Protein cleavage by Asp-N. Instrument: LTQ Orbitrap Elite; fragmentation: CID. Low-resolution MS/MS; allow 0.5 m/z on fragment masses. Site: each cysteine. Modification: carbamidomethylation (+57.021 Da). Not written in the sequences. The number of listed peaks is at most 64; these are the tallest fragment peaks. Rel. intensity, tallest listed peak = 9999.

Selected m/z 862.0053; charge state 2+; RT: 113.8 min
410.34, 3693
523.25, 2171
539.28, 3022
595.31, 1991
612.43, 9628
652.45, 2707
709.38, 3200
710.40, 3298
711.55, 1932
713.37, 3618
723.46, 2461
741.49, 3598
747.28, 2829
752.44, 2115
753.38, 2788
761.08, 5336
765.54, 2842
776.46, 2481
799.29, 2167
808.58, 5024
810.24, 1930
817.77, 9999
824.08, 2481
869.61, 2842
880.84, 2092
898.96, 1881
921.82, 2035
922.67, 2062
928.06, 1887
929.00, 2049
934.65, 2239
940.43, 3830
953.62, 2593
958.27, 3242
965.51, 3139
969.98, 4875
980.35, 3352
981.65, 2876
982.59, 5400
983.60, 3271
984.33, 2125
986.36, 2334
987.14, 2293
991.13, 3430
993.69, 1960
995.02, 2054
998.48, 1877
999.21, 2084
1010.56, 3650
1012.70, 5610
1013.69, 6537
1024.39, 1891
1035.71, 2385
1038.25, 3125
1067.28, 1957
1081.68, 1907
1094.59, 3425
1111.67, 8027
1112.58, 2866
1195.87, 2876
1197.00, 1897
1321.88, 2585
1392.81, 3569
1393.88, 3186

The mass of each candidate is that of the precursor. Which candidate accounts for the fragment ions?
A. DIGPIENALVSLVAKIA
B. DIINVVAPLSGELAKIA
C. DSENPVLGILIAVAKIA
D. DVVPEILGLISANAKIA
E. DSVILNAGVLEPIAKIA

E

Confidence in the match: near certain, 99%
Assignments:
612.43	y6
1111.67	b11
982.59	b10
761.08	y15++ or b15++
1010.56	y10
713.37	b7
741.49	y7
1392.81	b14
983.60	b10 isotope
1393.88	b14 isotope
1195.87	y12
1112.58	b11 isotope
869.61	b9
753.38	b8-NH3
953.62	y9
1321.88	b13
723.46	y7-H2O
752.44	b8-H2O
595.31	y6-NH3
1081.68	y11
1197.00	y12 isotope